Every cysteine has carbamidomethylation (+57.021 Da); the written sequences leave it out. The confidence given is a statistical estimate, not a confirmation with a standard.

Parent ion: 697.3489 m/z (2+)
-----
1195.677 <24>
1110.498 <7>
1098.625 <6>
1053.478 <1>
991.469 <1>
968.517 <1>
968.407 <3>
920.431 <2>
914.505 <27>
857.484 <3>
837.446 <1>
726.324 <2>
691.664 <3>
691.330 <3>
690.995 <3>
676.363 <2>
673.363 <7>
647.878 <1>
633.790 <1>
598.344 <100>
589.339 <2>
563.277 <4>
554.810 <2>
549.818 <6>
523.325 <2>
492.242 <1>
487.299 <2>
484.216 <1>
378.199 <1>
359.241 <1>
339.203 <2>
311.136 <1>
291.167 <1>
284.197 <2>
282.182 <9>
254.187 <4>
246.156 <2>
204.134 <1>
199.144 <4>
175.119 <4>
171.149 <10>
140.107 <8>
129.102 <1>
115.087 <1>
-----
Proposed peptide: VK(prop)GNNVYCLDR (less likely)
Fragment ions: {"y1": 175.119, "y5": 726.324, "y8": 1053.478, "y9": 1110.498, "b2": 284.197, "b8": 991.469}

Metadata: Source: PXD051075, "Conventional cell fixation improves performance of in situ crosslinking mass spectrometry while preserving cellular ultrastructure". Species listed for the study: Escherichia coli and Homo sapiens. The sample: strain: A549; material: cells; treatment: 4% formaldehyde fixation; dose: 1 mM labeling reagent; time: 30 min labeling; medium: Ham's F-12K with 10% FBS. Protease: trypsin. Acquired on Orbitrap Eclipse with HCD.